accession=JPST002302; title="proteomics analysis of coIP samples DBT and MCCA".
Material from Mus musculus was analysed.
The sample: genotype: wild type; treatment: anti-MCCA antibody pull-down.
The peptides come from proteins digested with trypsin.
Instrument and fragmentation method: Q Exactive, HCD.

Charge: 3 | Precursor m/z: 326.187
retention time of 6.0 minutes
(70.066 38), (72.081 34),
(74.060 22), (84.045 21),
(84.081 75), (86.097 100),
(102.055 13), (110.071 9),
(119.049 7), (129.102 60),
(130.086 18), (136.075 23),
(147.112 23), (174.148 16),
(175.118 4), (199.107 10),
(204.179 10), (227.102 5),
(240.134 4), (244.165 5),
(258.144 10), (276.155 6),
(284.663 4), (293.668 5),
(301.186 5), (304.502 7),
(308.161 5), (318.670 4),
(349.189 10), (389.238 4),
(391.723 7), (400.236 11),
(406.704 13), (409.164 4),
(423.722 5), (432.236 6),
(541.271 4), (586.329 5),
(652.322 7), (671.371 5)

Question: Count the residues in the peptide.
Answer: Number of residues: 8.

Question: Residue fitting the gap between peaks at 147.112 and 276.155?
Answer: Observed 129.043, residue mass 129.043, matched to glutamate (E).

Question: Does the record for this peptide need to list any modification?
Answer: Yes. To be listed: oxidation on M5.

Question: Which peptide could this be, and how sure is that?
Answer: LKAQM[Oxidation]IEK, almost certain

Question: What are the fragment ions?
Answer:
  74.06 y1++
  84.05 imm(E-H2O)
  84.08 imm(K-NH3)
  86.10 imm(L/I)
  102.06 imm(E)
  129.10 y1-H2O
  130.09 y1-NH3
  147.11 y1
  258.14 y2-H2O
  276.16 y2
  389.24 y3
  400.24 y7-CH4SO++
  423.72 y7-NH3++
  432.24 y7++
  671.37 y6-CH4SO

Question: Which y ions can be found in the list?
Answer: y1, y2, y3 and y7.